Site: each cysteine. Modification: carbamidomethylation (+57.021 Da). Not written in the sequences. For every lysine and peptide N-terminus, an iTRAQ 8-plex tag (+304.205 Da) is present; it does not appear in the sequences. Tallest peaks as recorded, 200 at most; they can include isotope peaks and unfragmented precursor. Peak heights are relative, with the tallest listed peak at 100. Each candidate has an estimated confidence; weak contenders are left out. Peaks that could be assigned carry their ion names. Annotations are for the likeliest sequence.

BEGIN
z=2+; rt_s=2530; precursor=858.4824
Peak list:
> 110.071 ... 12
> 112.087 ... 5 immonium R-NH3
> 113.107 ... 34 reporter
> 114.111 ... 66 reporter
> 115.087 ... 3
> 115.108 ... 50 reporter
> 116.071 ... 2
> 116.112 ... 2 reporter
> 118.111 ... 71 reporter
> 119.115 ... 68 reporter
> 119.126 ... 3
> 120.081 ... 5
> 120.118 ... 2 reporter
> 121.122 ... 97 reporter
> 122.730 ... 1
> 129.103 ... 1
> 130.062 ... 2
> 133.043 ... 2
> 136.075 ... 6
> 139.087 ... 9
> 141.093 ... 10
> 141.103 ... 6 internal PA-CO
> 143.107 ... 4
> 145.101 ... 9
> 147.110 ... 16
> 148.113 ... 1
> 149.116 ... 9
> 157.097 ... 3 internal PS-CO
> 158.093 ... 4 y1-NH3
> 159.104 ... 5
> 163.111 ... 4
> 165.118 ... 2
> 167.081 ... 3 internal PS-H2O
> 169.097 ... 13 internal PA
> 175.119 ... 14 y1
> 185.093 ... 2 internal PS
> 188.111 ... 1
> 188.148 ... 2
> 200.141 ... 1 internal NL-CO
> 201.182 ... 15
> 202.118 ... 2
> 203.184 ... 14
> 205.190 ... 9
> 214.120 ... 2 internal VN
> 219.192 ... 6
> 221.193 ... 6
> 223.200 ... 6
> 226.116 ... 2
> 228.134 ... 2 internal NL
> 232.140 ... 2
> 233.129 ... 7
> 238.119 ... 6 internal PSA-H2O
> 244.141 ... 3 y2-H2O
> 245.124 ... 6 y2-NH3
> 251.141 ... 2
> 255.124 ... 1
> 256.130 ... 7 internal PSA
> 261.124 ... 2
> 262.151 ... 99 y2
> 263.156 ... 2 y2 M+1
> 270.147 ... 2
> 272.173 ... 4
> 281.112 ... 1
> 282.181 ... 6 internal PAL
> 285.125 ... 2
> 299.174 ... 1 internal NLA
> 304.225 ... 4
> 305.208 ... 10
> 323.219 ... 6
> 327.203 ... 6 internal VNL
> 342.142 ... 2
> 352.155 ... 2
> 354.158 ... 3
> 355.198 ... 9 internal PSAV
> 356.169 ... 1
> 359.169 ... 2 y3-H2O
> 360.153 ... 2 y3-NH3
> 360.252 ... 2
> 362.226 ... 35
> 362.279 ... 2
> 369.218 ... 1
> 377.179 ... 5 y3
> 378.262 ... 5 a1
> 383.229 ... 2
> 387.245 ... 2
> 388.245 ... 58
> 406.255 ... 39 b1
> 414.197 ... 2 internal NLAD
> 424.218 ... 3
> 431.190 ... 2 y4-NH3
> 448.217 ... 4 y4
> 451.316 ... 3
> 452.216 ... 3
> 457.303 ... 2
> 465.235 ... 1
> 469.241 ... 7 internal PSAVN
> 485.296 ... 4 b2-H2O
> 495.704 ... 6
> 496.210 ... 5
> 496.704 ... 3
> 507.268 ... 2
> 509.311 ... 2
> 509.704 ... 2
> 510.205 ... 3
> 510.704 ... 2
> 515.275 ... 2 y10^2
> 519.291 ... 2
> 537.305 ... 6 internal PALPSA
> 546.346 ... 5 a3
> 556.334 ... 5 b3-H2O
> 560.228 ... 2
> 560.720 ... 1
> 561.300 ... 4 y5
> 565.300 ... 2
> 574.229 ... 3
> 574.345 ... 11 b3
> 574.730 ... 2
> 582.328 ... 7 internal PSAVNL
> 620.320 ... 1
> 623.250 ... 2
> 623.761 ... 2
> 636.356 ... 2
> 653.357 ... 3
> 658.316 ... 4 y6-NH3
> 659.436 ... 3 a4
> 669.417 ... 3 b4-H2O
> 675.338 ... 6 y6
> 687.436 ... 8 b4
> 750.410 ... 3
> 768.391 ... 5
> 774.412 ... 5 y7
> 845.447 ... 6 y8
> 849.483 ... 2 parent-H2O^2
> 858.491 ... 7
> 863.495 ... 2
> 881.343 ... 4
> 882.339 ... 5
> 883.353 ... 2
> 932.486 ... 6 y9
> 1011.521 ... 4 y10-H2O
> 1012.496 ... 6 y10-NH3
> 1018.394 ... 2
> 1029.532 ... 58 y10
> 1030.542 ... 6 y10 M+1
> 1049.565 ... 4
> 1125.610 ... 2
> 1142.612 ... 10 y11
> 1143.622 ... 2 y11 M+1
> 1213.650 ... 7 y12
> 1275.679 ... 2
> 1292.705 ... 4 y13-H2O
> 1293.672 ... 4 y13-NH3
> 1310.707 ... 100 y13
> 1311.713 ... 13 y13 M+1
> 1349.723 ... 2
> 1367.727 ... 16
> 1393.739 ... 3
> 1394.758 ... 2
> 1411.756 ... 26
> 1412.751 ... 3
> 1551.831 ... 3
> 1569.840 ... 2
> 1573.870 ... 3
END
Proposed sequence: TPALPSAVNLADSR - very high
Modified residues: only the fixed ones
Elemental formula: C67[13C]7H126N21[15N]O24
Theoretical neutral mass: 1714.9521 Da
Matched intensity: 67%
Bonds covered: 13 of 13
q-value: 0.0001

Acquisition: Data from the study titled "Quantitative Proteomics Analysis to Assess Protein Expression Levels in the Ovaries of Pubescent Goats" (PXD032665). The sample under study is from Capra hircus. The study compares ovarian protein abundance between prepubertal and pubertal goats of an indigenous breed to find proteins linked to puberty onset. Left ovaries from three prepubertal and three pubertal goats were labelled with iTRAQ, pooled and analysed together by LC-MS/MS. Sample details: strain: Anhui white goat; material: ovary; itraq mix: prepubertal and pubertal ovaries. Proteolysis was carried out with trypsin. Instrument | Q Exactive HF.